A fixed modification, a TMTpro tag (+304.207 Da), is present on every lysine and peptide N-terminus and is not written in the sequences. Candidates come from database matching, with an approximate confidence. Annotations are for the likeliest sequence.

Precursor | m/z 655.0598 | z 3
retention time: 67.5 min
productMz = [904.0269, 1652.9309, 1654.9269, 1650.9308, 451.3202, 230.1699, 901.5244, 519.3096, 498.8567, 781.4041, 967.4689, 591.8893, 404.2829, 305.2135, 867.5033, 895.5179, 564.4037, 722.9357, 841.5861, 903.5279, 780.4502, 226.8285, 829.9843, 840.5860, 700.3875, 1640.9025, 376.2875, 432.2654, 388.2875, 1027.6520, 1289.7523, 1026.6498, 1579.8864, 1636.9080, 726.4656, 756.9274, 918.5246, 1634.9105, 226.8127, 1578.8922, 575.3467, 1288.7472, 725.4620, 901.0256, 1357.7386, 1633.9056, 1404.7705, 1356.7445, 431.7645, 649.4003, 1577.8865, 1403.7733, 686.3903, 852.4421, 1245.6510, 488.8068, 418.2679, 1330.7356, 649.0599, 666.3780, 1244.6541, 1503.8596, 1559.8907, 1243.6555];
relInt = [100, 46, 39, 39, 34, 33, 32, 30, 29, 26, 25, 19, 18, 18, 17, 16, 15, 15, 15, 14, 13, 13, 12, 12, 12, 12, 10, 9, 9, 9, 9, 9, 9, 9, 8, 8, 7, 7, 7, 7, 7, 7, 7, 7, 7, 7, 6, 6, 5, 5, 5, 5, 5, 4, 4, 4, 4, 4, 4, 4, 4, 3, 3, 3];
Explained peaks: 451.3202 y1, 564.4037 y2, 498.8567 y3²⁺, 591.8893 y5²⁺, 649.4003 y6²⁺, 722.9357 y7²⁺, 1559.8907 y8, 780.4502 y8²⁺, 404.2829 b1, 519.3096 b2, 666.3780 b3, 781.4041 b4, 852.4421 b5, 967.4689 b6, 700.3875 b7²⁺, 756.9274 b8²⁺, 376.2875 a1, 649.0599 precursor-H2O³⁺, 305.2135 tag ion
Peptide matches:
  VDFDADKLK: 99%
Bonds covered: 8 of 8 | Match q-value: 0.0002

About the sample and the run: The enzyme used for digestion was trypsin. Data acquired on Orbitrap Fusion Lumos.